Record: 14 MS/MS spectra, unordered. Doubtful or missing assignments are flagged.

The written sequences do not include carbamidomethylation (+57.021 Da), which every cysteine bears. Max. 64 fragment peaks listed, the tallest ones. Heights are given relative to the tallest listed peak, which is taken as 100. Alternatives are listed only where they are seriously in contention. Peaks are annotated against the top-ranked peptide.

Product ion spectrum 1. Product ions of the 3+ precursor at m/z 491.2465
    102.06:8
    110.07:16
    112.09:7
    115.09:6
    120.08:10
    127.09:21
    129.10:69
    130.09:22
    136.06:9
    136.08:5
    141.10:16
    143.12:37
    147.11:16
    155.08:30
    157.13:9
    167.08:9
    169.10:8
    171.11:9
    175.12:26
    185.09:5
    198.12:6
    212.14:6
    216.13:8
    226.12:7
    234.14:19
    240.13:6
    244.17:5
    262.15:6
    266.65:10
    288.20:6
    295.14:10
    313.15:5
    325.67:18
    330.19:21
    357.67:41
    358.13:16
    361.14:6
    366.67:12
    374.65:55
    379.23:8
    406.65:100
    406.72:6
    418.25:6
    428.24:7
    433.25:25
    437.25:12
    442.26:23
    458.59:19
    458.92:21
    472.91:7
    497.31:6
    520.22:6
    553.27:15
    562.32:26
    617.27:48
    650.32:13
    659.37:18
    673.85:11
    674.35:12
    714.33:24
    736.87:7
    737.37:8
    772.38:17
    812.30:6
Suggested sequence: unassigned

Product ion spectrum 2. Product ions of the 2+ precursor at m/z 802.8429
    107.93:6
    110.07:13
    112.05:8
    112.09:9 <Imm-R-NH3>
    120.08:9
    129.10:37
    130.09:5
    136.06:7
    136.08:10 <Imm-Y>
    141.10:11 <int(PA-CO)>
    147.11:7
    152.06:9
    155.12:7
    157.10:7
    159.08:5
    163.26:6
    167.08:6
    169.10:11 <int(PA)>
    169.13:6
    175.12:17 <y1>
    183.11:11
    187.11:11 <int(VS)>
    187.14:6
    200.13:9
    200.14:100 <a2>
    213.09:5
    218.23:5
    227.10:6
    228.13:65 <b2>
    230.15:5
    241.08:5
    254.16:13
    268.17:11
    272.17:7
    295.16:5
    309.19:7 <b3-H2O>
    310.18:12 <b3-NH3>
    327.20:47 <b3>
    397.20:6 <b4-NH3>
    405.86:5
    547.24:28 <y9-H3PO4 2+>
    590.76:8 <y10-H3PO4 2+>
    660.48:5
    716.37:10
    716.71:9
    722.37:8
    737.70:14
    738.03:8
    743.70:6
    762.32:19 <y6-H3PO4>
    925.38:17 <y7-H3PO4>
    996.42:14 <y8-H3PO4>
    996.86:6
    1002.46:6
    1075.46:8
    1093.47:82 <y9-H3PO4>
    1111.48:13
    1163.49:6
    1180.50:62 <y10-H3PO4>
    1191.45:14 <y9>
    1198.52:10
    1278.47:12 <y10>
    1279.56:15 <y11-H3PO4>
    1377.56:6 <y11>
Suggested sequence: NLVSPAYCTQES(+79.97)R (likely, 70%); NLVSPAYCT(+79.97)QESR (unlikely, 30%)
Taxon: Homo sapiens

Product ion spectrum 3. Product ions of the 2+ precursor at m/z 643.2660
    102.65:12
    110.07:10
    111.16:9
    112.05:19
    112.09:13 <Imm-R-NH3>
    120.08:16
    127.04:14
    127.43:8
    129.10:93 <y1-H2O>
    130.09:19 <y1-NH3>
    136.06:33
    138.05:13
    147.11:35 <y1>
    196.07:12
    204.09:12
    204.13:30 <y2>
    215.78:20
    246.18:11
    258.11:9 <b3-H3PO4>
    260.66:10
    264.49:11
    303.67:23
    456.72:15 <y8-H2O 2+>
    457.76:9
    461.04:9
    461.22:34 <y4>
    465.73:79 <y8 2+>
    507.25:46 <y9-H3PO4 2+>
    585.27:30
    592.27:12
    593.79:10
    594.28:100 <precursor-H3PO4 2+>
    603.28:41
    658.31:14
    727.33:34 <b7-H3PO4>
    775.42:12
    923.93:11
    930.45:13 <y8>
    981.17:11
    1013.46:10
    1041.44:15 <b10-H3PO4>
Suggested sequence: SST(+79.97)PRESPCGK (likely, 80%); SSTPRES(+79.97)PCGK (unlikely, 20%)

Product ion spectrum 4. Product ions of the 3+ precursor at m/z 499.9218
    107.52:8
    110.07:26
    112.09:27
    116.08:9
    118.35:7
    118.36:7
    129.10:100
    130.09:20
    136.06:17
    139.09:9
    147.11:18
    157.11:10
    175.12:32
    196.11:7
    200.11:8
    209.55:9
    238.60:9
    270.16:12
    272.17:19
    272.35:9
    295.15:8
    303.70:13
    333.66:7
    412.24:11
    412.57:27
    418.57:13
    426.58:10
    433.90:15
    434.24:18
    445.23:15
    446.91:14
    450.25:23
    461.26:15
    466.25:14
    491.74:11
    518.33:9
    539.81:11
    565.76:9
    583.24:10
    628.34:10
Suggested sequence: not identified

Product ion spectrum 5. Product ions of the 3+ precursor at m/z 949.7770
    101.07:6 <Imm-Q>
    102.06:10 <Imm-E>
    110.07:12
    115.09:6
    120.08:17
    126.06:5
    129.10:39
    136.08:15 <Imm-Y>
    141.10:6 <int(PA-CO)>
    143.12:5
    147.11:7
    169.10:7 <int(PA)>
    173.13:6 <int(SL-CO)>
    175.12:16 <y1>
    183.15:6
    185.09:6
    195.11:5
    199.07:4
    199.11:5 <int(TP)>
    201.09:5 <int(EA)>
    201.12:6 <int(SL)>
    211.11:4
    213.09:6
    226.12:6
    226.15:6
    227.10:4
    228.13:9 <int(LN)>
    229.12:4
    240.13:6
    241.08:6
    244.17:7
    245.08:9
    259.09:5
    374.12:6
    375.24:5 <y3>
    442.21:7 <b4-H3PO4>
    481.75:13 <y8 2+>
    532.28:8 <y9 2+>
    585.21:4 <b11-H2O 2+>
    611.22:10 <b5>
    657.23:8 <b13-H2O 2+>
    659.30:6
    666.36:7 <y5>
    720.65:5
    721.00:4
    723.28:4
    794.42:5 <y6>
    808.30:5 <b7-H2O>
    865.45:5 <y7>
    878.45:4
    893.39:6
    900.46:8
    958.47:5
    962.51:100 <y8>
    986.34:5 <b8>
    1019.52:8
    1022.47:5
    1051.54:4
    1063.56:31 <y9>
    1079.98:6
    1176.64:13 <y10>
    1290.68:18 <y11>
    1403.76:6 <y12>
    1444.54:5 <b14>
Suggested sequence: RS(+79.97)SEASQCSGGSGLLNLTPAQQYSLR (possible, 50%); RSS(+79.97)EASQCSGGSGLLNLTPAQQYSLR (possible, 45%)
Taxon: Homo sapiens

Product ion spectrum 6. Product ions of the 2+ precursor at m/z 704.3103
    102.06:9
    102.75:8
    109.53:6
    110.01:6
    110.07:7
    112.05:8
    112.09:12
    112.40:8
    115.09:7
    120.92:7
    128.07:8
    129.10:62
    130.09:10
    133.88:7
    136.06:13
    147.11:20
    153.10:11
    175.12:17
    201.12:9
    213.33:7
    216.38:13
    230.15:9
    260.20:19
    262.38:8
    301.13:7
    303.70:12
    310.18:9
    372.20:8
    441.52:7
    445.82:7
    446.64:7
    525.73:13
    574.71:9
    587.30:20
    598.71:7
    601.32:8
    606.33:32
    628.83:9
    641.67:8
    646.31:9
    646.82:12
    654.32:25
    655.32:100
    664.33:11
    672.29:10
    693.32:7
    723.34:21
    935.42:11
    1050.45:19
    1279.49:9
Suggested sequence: unknown

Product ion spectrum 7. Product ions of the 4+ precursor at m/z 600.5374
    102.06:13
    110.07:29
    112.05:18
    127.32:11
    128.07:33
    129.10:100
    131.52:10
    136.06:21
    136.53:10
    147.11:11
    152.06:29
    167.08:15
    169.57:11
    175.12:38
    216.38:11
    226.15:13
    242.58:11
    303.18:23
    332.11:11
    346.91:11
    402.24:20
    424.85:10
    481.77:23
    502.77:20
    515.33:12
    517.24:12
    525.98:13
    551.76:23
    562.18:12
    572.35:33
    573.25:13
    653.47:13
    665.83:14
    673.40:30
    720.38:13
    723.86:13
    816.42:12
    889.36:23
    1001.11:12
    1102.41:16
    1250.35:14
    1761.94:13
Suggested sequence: not identified

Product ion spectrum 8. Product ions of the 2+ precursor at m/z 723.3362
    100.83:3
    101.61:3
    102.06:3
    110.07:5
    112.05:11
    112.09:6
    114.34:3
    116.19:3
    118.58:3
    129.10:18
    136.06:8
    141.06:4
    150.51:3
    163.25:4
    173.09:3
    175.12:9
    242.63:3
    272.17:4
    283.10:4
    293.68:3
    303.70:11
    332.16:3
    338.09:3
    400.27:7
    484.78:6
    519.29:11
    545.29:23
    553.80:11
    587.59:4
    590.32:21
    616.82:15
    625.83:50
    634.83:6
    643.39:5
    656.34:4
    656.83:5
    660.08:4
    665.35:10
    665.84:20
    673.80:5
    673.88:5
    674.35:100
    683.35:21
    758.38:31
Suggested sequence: no confident match

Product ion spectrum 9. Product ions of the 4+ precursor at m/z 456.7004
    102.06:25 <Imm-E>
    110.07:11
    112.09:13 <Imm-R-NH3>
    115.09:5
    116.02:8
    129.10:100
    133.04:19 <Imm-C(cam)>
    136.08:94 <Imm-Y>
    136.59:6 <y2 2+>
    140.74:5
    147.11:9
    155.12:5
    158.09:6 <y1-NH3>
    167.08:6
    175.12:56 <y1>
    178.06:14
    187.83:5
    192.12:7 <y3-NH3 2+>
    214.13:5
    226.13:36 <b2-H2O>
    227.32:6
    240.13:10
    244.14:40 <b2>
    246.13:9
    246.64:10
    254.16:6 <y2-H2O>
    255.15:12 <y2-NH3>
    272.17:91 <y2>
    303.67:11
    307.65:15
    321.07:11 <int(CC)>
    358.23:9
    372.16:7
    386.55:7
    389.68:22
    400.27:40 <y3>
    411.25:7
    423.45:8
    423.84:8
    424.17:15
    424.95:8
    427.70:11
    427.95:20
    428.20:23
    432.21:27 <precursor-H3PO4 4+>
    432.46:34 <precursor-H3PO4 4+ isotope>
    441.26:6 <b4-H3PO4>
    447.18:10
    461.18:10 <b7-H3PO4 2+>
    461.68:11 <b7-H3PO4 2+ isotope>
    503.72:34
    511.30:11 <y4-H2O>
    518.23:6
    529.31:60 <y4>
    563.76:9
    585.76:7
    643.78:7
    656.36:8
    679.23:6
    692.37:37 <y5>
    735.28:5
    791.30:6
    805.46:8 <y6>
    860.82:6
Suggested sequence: RSS(+79.97)KCCCIYEKPR (likely, 65%); RS(+79.97)SKCCCIYEKPR (unlikely, 30%)
Taxon: Homo sapiens

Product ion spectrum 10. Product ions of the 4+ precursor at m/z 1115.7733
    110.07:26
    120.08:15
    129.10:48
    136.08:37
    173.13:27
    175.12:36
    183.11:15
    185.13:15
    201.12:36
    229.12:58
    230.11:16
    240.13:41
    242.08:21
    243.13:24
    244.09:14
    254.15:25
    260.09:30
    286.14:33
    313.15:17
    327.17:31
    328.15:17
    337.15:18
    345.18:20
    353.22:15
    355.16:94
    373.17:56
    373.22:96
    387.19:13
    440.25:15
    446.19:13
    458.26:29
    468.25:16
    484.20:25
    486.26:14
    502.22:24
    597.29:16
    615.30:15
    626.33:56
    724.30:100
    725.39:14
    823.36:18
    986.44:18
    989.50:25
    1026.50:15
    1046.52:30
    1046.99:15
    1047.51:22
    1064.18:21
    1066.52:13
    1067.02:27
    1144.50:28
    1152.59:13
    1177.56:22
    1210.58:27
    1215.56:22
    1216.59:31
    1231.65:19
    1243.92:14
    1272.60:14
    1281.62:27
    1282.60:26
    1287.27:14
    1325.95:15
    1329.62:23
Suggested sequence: unassigned

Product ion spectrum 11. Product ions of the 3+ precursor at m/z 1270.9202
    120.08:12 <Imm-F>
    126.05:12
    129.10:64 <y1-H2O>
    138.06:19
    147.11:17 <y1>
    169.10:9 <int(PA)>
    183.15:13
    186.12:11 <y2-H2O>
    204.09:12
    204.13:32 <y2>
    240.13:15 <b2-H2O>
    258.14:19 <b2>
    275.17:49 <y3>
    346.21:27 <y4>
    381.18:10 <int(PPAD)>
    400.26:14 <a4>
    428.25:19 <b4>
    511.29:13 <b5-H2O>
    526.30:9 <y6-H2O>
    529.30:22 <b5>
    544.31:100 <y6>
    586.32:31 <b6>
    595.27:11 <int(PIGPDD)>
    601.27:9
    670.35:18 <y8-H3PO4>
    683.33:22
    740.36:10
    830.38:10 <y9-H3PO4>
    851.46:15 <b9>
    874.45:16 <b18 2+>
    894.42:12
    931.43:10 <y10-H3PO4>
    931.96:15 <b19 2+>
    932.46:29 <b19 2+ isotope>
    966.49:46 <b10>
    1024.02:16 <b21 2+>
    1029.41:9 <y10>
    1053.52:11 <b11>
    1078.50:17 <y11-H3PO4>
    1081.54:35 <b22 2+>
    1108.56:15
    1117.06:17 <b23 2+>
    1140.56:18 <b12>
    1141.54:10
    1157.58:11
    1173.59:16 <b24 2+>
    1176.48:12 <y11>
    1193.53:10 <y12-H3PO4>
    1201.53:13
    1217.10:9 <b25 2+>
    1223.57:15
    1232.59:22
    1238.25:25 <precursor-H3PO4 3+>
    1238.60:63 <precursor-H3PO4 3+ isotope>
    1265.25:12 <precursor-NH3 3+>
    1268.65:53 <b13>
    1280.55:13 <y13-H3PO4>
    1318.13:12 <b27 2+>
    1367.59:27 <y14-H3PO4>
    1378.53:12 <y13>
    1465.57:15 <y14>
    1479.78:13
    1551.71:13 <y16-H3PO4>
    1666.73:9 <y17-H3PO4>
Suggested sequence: KEGITGPPADSSKPIGPDDAIDALSSDFTCGS(+79.97)PTAAGK (confident, 98%)
Mods: phosphorylation on S32
Molecular formula: C158H253N42O63PS
Mass error: +1.2 ppm
Taxon: Homo sapiens

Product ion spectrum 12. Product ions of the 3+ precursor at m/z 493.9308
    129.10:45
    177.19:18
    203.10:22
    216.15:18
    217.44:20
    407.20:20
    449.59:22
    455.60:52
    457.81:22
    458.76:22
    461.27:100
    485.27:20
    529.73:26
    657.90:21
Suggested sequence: none found

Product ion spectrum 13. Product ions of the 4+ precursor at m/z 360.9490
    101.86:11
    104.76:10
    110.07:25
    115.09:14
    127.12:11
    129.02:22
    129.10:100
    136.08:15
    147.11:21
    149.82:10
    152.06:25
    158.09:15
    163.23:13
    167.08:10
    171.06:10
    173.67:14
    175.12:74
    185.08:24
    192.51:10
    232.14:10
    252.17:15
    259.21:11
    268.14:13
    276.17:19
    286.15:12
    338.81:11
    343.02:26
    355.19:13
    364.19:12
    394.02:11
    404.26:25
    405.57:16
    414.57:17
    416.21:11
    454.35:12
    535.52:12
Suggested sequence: unknown

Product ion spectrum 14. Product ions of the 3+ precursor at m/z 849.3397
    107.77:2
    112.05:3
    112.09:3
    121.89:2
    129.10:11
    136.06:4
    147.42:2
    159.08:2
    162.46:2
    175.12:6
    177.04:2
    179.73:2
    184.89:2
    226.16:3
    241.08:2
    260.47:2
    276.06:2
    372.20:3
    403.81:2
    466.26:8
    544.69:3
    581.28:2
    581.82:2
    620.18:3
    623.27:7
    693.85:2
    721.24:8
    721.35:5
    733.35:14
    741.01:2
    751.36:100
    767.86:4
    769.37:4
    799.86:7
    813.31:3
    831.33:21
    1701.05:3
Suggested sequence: unidentified

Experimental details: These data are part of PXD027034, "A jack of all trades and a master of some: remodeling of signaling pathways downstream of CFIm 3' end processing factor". Source species: Homo sapiens. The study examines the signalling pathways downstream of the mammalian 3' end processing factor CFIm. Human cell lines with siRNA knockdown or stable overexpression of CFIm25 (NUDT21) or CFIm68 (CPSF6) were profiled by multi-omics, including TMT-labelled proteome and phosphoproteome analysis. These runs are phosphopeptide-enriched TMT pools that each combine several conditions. Data were collected on Q Exactive HF.